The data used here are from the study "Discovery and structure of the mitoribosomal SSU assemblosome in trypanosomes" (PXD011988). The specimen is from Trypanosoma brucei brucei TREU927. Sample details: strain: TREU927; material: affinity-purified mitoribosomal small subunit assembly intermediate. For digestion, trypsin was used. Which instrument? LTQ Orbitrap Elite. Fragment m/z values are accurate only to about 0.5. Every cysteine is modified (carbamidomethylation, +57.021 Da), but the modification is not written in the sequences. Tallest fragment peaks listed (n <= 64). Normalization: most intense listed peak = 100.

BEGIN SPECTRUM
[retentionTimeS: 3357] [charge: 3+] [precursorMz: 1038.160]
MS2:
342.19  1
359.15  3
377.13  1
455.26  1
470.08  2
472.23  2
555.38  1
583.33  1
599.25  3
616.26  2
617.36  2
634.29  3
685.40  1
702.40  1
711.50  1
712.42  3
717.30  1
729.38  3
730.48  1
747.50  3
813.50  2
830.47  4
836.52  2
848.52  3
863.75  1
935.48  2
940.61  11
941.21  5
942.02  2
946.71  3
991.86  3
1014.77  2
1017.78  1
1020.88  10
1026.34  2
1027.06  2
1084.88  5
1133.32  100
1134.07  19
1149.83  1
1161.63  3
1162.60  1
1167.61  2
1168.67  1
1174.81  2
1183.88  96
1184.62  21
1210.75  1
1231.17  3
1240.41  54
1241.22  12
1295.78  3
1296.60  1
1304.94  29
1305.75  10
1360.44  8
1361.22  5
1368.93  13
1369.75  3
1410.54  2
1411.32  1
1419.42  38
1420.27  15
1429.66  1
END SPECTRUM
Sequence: FQTQEITPGEVSLVEATDESDRAFGETR 0.90
Molecular formula: C132H206N36O51; Intensity explained: 69%; Protein match: RNA editing associated helicase 2 (REH2, Q581T1); Position in protein: 31-58; Neutral mass: 3111.458 Da; Residues whose order the peaks leave open: F1-Q2, G9-E10, V11-D21, R22-R28
What each peak is: y7 836.52, y18++ 991.86, y20++ 1084.88, y21++ 1133.32, y22++ 1183.88, y23++ 1240.41, y24++ 1304.94, y25++ 1368.93, y26+++ 946.71, b5 634.29, b6 747.50, b7 848.52, y23-H2O++ 1231.17, y24-H2O++ 1295.78, y26-H2O+++ 940.61, b3-H2O 359.15, b6-H2O 729.38, y26++ or b26++ 1419.42, b6-H2O M+1 730.48